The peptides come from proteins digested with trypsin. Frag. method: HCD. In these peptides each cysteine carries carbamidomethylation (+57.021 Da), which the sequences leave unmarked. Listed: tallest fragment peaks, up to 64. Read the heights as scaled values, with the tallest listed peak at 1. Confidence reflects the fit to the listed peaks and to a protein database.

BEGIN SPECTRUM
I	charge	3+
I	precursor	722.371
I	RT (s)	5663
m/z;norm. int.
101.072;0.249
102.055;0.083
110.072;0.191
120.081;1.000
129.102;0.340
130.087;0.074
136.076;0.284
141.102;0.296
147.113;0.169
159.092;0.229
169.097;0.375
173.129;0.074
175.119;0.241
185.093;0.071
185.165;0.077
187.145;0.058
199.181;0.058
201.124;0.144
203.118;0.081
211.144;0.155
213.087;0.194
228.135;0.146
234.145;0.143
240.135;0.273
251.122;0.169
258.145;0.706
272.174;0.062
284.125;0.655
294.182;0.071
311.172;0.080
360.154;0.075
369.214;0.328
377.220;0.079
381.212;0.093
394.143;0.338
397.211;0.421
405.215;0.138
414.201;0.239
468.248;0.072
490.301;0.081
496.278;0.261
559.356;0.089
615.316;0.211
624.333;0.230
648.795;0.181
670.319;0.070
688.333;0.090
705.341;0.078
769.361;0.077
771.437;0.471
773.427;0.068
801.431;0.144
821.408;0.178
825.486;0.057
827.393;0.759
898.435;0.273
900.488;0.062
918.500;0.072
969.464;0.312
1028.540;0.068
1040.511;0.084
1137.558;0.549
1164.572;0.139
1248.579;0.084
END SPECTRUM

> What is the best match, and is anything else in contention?
SGLFPADIVQPAAAPDFSFSK
How sure: 99%
Next best: -

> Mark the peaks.
Imm-Q: 101.072
Imm-F: 120.081
y1-H2O: 129.102
y1-NH3: 130.087
int(PA-CO): 141.102
y1: 147.113
int(PA): 169.097
int(PD-CO): 185.093
int(PD): 213.087
int(VQ): 228.135
y2: 234.145
b3-H2O: 240.135
b3: 258.145
int(PAD): 284.125
int(PAAA): 311.172
int(PDF): 360.154
a4: 377.220
y3: 381.212
int(PADI): 397.211
b4: 405.215
y7++: 414.201
y4: 468.248
int(PADIV): 496.278
y5: 615.316
int(PADIVQ): 624.333
b7-H2O: 670.319
b7: 688.333
y7: 827.393
y8: 898.435
b9: 900.488
y9: 969.464
b10: 1028.540
y10: 1040.511
y11: 1137.558
y12-NH3: 1248.579

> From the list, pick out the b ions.
b3, b4, b7, b9 and b10.

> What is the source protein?
Unconventional myosin-XVB (MYO15B, Q96JP2), residues 2529 to 2549.

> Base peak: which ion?
At m/z 120.081: Imm-F, corresponding to the immonium ion of phenylalanine.

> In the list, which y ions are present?
y1, y2, y3, y4, y5, y7, y8, y9, y10 and y11.